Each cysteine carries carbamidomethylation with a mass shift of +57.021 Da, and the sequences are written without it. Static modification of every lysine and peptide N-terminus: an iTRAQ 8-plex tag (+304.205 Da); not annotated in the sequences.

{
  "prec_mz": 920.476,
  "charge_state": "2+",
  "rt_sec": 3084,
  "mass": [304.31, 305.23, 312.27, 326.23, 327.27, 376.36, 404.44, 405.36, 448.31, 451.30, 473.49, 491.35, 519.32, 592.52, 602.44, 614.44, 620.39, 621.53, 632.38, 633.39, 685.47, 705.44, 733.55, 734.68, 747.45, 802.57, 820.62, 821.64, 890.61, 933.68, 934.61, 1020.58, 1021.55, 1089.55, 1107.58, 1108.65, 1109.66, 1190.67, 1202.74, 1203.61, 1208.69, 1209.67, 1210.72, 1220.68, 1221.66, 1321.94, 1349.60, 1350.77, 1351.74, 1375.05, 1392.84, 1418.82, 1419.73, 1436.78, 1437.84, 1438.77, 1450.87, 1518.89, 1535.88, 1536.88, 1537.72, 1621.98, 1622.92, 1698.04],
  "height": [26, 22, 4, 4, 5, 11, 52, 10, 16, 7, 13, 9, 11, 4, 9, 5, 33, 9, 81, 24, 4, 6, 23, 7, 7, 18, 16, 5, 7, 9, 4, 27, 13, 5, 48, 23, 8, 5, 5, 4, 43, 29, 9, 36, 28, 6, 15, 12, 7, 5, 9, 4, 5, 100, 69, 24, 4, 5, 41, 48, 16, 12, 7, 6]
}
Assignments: y2 at 304.31; a1 at 376.36; b1 at 404.44; b1 13C at 405.36; y4 at 448.31; b2-H2O at 473.49; b2 at 491.35; y5 at 519.32; a3 at 592.52; b3-H2O at 602.44; y6-H2O at 614.44; b3 at 620.39; b3 13C at 621.53; y6 at 632.38; y6 13C at 633.39; a4 at 705.44; b4 at 733.55; b4 13C at 734.68; y7 at 747.45; b5-H2O at 802.57; b5 at 820.62; b5 13C at 821.64; b6 at 933.68; b6 13C at 934.61; y9 at 1020.58; y9 13C at 1021.55; y10-H2O at 1089.55; y10 at 1107.58; y10 13C at 1108.65; b8-H2O at 1190.67; y11-H2O at 1202.74; b8 at 1208.69; b8 13C at 1209.67; y11 at 1220.68; y11 13C at 1221.66; b9 at 1321.94; y12 at 1349.60; y12 13C at 1350.77; b10 at 1392.84; y13-H2O at 1418.82; y13-NH3 at 1419.73; y13 at 1436.78; y13 13C at 1437.84; b12-H2O at 1518.89; b12 at 1536.88; b12 13C at 1537.72
Top hit: VSELSLCDLAGSER [99%]
Modifications: only the fixed ones; Explained intensity: 84%; Bond coverage: 11 of 13; Residues the ladder does not order: G11-S12, E13-R14

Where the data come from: Sample organism: Rattus rattus. Conditions of this sample: material: INS-1E insulinoma cells; strain: INS-1E. The digestion used trypsin. Run on LTQ Orbitrap Velos, fragmented with CID. Expect fragment mass errors of up to 0.5 m/z.